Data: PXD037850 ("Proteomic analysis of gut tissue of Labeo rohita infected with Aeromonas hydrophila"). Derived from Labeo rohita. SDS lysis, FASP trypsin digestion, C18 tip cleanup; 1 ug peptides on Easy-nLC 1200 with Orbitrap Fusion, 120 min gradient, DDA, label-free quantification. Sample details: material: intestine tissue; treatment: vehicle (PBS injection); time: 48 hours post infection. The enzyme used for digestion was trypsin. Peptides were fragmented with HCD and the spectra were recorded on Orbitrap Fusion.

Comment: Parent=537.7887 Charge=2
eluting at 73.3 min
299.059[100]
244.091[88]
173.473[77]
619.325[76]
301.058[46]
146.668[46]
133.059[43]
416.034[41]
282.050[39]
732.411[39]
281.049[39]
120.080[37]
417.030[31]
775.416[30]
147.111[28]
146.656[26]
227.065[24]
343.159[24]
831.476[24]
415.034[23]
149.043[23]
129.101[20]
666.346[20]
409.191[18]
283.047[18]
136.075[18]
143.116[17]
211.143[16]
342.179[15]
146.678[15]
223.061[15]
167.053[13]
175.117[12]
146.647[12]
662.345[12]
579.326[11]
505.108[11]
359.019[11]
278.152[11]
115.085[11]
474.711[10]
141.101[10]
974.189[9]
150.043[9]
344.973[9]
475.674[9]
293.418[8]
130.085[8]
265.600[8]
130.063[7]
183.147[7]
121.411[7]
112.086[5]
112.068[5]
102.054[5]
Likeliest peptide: DQVIPLMMK (high)
Elemental formula: C47H83N11O13S2
Monoisotopic mass: 1073.5613 Da
Mass error: +1.4 ppm
Explained intensity: 29%
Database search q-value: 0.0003
Measured neutral mass: 1073.563 Da
Order taken from the database: D1-Q2, P5-L6
Assignments:
b2 244.09
y5 619.33
y6 732.41
y1 147.11
b2-NH3 227.07
b3 343.16
y7 831.48
y1-H2O 129.10
y3 409.19
int PLM 342.18
y2 278.15
y1-NH3 130.09